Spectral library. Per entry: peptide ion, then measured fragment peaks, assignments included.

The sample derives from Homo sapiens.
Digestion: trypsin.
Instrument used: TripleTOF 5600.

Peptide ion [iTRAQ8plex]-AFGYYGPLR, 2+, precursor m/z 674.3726
1347.737:999 precursor
1043.534:444
972.503:198 y8
376.248:190 b1
201.182:135
825.429:121 y7
175.119:86 y1
1205.623:67
136.075:64 imm. Y
368.232:63 y3-NH3
1129.533:56
219.193:53
425.252:52 y4-NH3
143.105:48
1130.565:45
145.105:42
451.316:37
743.413:36 b4
147.108:35
963.488:35 b6
523.318:35 b2
580.332:35 b3
203.184:33
1201.636:33
1203.661:33
442.276:32 y4
304.231:27
305.213:27 tag ion
158.091:27 y1-NH3
155.084:25
205.189:25
605.334:24 y5
418.295:24
495.321:22 a2
141.095:21
348.257:21 a1
159.098:20
276.134:20
588.311:20 y5-NH3
1188.640:19
715.399:19
183.147:19
1202.604:17
163.110:17
906.464:16 b5
1026.485:15
221.194:14
161.110:13
223.199:13
522.353:12
1199.645:12
215.112:12
426.268:12
1042.583:12
385.253:12 y3
1206.651:12
157.107:11 y1-H2O
149.117:11
768.397:11 y6
268.168:11
240.170:11
362.152:10
Conf.: 99%

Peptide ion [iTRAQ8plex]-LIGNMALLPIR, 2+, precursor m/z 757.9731
1514.939:999 precursor
1210.739:427 b9-NH3
1097.647:311 y10
418.295:303 b1
984.570:272 y9
531.375:88 b2
149.037:80
175.119:79 y1
368.232:78 y3-NH3
201.182:75
385.258:68 y3
305.213:60 tag ion
167.047:59
145.103:56
1296.755:48
219.195:47
904.521:46 b6
1017.620:45 b7
390.299:43 a1
143.104:42
131.070:41
304.230:40
1368.837:35
833.494:35 b5
1130.689:32 b8
185.014:32
141.098:32
498.338:31 y4
702.444:27 b4
813.495:26 y7
147.109:26
682.466:26 y6
223.074:26
259.051:25
211.143:23 int LP
1374.818:23
927.543:23 y8
241.041:21
183.150:20 int LP-CO
583.281:19
203.186:19
1497.934:17
1371.854:16
221.195:16
159.097:15
503.388:15 a2
1510.144:14
417.292:14
205.191:14
481.307:14 y4-NH3
1294.744:13
470.210:13
163.109:13
147.020:13
1107.642:13
451.304:13
285.157:13 int IGN
611.429:13 y5
241.082:12
600.325:11
243.041:11
1373.898:11
271.183:11
1354.842:11
Conf.: 99%

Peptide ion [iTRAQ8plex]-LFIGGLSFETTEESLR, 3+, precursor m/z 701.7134
418.297:999 b1
565.370:907 b2
792.496:840 b5
835.404:586 y7
734.361:481 y6
504.283:386 y4
207.114:372 int SF-CO
964.468:353 y8
974.569:321
175.119:320 y1
633.323:315 y5
678.458:302 b3
537.358:229
735.477:203 b4
143.110:200
305.211:181
375.237:163 y3
1198.562:153 y10
946.436:137 y8-H2O
451.314:134
1111.523:134 y9
905.552:124
201.183:105
277.121:95 int FE
679.447:90
390.300:89 a1
235.108:86 int SF
158.092:86 y1-NH3
376.235:86
486.265:86 y4-H2O
992.578:86
219.196:77
240.141:77
318.173:74
906.586:72
296.125:67
328.122:67
417.306:67
564.373:67
147.111:67
149.037:67
249.128:67
271.176:67 y2-NH3
992.646:63
304.224:58
167.048:57
171.113:57 int IG
173.129:57 int LS-CO
233.126:57
314.129:57
368.231:57
1093.524:57 y9-H2O
396.752:55
947.459:51
1199.616:50
447.207:48
261.118:48
297.159:48
288.216:48
1180.493:48
1199.521:48
185.092:48
201.123:48 int LS
223.196:48
Conf.: 99%